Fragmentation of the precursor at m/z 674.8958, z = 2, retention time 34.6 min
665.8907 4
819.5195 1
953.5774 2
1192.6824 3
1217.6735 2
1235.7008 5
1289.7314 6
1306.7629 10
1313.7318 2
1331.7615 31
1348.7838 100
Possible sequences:
* RPFERRLYVL (strong)
Modified residues: none
Elemental formula: C63H101N19O14
Calculated monoisotopic mass: 1347.7775 Da
Precursor error: -0.4 ppm
Share of listed intensity explained: 66%
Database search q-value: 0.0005
Protein match: General transcription factor 3C polypeptide 1 (GTF3C1, Q12789)
Position in protein: 1019-1028
Precursor neutral mass: 1347.777 Da
Residues the ladder does not order: P2-E4, R5-V9
Fragment matches:
665.8907 4 precursor-H2O²⁺
819.5195 1 y6
953.5774 2 unknown
1192.6824 3 y9
1217.6735 2 b9
1235.7008 5 unknown
1289.7314 6 unknown
1306.7629 10 unknown
1313.7318 2 unknown
1331.7615 31 unknown
1348.7838 100 precursor

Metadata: The specimen is from Homo sapiens. Sample details: strain: C1R.B*07:02; material: B-lymphoblastoid cells; genotype: transfected with HLA-B*07:02; treatment: uninfected; extract: HLA class I peptides immunopurified with W6/32 antibody; fraction: pool 3. The spectra come from peptides that were not subjected to protease digestion. Instrument of acquisition: Q Exactive.